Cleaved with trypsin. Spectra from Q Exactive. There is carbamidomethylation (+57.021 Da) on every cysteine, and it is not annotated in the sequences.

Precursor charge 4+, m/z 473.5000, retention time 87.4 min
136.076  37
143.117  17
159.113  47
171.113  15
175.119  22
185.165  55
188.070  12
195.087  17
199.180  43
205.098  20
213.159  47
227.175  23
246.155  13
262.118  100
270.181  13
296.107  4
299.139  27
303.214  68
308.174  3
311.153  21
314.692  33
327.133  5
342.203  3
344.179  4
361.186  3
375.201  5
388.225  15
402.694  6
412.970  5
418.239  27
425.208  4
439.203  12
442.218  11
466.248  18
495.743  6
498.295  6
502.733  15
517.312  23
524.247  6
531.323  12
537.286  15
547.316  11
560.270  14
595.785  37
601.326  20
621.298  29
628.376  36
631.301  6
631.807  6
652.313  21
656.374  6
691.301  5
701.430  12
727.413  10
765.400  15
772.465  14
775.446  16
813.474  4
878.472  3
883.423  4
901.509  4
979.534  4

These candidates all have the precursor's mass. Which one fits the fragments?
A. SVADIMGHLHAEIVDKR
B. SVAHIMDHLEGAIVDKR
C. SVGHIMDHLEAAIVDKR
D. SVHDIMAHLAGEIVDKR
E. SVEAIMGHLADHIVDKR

C, namely SVGHIMDHLEAAIVDKR. In terms of matched b and y ions, the counts are 5 for A, 7 for B, 12 for C, 5 for D and 5 for E.

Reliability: very high, 99%
Fragment ions: y1 175.119, y2 303.214, y3 418.239, y4 517.312, y6 701.430, y7 772.465, y8 901.509, b8^2 439.203, b9^2 495.743, b10^2 560.270, b11^2 595.785, b12^2 631.301, a2 159.113, int(GHI) 308.174, b12^2 iso1 631.807